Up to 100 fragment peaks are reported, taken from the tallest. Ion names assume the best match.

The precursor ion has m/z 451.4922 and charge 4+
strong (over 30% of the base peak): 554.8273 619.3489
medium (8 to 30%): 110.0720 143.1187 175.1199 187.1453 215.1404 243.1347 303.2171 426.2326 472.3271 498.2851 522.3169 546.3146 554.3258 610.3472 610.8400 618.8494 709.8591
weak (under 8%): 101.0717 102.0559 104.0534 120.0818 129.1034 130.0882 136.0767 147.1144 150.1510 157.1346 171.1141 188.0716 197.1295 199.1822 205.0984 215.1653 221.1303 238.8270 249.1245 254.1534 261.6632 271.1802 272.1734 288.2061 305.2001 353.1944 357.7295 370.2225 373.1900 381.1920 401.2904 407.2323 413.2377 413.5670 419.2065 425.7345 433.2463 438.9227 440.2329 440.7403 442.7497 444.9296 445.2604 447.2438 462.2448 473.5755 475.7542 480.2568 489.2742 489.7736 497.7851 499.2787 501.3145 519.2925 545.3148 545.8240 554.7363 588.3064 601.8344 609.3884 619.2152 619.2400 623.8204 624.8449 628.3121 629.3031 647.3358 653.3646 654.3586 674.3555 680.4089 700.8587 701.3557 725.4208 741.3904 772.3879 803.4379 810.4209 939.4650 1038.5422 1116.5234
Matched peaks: Q immonium (101.07); E immonium (102.06); H immonium (110.07); Y immonium (136.08); a2 (143.12); b2 (171.11); y1 (175.12); b3-18 (254.15); y2 (303.22); prec-17^4 (447.24); y12^3 (473.58); y4 (519.29); y9^2 (588.31); y10^2 (623.82); y12-18^2 (700.86); y12-17^2 (701.36); y12^2 (709.86); y6 (810.42); y7 (939.47); y8 (1038.54)
Leading candidate: GITIATAHVEYQTDKR 99%
Theoretical neutral mass: 1801.9323 Da; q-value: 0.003; Source protein: Elongation factor Tu (tuf, A0A4P6HN18); Position in protein: 60-75; Neutral mass: 1801.940 Da; Residues the ladder does not order: G1-I2, T3-I4, A5-T6, Y11-Q12, T13-D14

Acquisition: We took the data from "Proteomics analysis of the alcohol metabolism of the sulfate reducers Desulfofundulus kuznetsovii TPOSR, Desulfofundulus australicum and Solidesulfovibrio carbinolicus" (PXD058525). Experimental condition: material: cells; genotype: wild type; treatment: electron donor: methanol; dose: 20 mM; medium: sulfate basal medium with cobalt and vitamin B12; time: mid-exponential phase. The protease here was trypsin. Spectra from Orbitrap Exploris 480, fragmentation method HCD.